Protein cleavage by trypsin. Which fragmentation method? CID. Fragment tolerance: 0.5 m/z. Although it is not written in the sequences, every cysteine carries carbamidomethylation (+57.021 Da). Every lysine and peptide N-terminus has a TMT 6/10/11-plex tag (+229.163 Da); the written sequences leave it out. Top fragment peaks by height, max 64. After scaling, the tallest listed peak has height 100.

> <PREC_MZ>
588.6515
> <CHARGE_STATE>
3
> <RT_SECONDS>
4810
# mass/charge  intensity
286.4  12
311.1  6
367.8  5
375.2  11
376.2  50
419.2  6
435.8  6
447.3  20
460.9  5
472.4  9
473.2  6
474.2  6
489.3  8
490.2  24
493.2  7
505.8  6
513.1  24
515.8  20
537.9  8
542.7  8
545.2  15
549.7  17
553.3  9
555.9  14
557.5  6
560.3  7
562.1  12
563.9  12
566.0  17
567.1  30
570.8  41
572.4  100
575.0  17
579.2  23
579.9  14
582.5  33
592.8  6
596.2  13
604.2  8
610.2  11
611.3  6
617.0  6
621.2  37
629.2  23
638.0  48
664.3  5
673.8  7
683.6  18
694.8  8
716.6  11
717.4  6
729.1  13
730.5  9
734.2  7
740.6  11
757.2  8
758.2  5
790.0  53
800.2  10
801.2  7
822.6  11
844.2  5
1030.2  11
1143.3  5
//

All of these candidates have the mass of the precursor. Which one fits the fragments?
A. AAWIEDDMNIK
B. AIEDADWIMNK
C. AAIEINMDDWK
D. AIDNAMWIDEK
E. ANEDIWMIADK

It's B: AIEDADWIMNK. Compare the matched b and y ions: 7 for A, 12 for B, 2 for C, 3 for D and 4 for E.

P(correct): 0.99
Explained peaks: y3++ 311.1, y4++ 367.8, y1 376.2, y5++ 460.9, y2 490.2, b7++ 515.8, b8++ 572.4, precursor-H2O+++ 582.5, y3-NH3 604.2, y3 621.2, b9++ 638.0, b10++ 694.8, y4-NH3 717.4, b5 729.1, y4 734.2, b6 844.2, b7 1030.2, b8 1143.3